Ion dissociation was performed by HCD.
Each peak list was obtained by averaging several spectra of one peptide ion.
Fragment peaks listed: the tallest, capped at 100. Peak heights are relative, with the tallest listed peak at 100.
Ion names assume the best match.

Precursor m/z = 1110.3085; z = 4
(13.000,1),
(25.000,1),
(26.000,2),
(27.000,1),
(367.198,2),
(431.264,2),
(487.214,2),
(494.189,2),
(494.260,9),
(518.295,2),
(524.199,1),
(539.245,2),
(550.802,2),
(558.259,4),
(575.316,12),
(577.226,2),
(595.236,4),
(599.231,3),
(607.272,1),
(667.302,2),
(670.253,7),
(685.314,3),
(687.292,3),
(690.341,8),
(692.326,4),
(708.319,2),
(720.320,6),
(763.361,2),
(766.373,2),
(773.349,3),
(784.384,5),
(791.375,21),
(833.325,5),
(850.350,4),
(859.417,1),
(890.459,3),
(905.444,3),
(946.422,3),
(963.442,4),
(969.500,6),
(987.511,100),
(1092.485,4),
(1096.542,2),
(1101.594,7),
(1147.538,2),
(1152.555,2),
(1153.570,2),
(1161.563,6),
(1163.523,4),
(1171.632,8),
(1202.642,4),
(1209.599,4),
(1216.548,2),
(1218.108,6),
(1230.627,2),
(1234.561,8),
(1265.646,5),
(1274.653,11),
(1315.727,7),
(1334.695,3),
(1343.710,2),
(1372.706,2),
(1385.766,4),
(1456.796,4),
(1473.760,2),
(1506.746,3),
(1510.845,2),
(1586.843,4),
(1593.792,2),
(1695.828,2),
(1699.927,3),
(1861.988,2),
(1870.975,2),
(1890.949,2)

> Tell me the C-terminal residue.
K (lysine).

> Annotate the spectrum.
- y5, 431.264
- b5, 487.214
- y11²⁺, 494.260
- y6, 518.295
- y12²⁺, 550.802
- y7, 575.316
- b6-NH3, 599.231
- b7, 687.292
- y8, 690.341
- b8-NH3, 833.325
- b8, 850.350
- y10, 890.459
- b9-NH3, 946.422
- b9, 963.442
- y11-H2O, 969.500
- y11, 987.511
- b10, 1092.485
- b23-H2O²⁺, 1152.555
- b23²⁺, 1161.563
- b11, 1163.523
- y13, 1171.632
- b24-NH3²⁺, 1209.599
- b12-H2O, 1216.548
- b24²⁺, 1218.108
- b12, 1234.561
- b25-H2O²⁺, 1265.646
- b25²⁺, 1274.653
- y14, 1334.695
- b27²⁺, 1372.706
- y16, 1506.746
- y17, 1593.792
- y20, 1890.949

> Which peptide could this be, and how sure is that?
QVSGDEAYLEAAPLAELHAPAGMILPVTSGDYAIPVTN(+0.98)GSGAVGK
Confidence: 99%
Other candidates: none found

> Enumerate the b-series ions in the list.
b5, b7, b8, b9, b10, b11, b12, b23, b24, b25 and b27.

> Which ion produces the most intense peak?
The peak at m/z 987.511 is y11: the last 11 residues (PVTNGSGAVGK), charge 1+.

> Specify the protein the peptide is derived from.
Outer membrane protein assembly factor BamC (bamC, P0A903), residues 34 to 78.

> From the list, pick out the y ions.
y5, y6, y7, y8, y10, y11, y12, y13, y14, y16, y17 and y20.